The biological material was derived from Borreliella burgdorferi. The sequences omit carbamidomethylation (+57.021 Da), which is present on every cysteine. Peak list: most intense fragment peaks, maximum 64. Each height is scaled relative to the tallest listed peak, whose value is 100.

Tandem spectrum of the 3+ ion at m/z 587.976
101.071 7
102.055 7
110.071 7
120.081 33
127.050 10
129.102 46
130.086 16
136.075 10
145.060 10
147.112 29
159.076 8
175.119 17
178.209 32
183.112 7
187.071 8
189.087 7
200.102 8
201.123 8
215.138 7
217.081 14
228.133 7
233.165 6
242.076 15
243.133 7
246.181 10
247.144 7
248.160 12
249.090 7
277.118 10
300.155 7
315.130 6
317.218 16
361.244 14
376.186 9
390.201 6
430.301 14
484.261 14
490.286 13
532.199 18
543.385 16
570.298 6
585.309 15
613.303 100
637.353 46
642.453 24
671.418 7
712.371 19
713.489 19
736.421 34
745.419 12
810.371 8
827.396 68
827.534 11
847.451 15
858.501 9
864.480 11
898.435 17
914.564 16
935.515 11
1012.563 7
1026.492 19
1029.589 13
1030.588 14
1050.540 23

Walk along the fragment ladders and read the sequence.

The precursor ion (m/z 587.976, charge 3+) has a neutral mass of 1760.906 Da.

y ions: C-terminus first, starting mass water plus a proton (19.018):
y1 147.112: +128.094 = K
y2 248.160: +101.048 = T
y3 361.244: +113.084 = L/I
y4 490.286: +129.042 = E
y5 637.353: +147.067 = F
y6 736.421: +99.068 = V
y7 864.480: +128.059 = Q
y8 935.515: +71.035 = A
y9 1050.540: +115.025 = D
The whole peptide (MH+) lies 711.37 above the last y ion, matching unidentified residues

We read the b series from the N-terminus, starting from a proton (1.007):
b 484.261: +483.254 = unidentified residues
b 613.303: +129.042 = E
b 712.371: +99.068 = V
b 827.396: +115.025 = D
b 898.435: +71.039 = A
b 1026.492: +128.057 = Q

Partial sequence: <gap 483.254>EVDAQVFELTK. I and L are not distinguished.

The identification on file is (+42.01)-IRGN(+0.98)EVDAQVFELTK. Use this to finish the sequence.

(+42.01)-IRGN(+0.98) weighs 483.244, for the gap of 483.254.
Whole peptide: calculated 1760.894 Da, measured 1760.906.

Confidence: 90%
Labelled peaks: 147.112 is y(1) | 248.160 is y(2) | 361.244 is y(3) | 490.286 is y(4) | 637.353 is y(5) | 736.421 is y(6) | 864.480 is y(7) | 935.515 is y(8) | 1050.540 is y(9) | 484.261 is b(4) | 613.303 is b(5) | 712.371 is b(6) | 827.396 is b(7) | 898.435 is b(8) | 1026.492 is b(9) | 129.102 is y(1)-H2O | 130.086 is y(1)-NH3 | 847.451 is y(7)-NH3 | 810.371 is b(7)-NH3 | 159.076 is int(DA-CO) | 187.071 is int(DA) | 200.102 is int(AQ) | 215.138 is int(LT) | 228.133 is int(QV) | 243.133 is int(EL) | 247.144 is int(VF) | 277.118 is int(FE) | 315.130 is int(DAQ) | 376.186 is int(VFE) | 390.201 is int(FEL) | 101.071 is immonium Q | 102.055 is immonium E | 120.081 is immonium F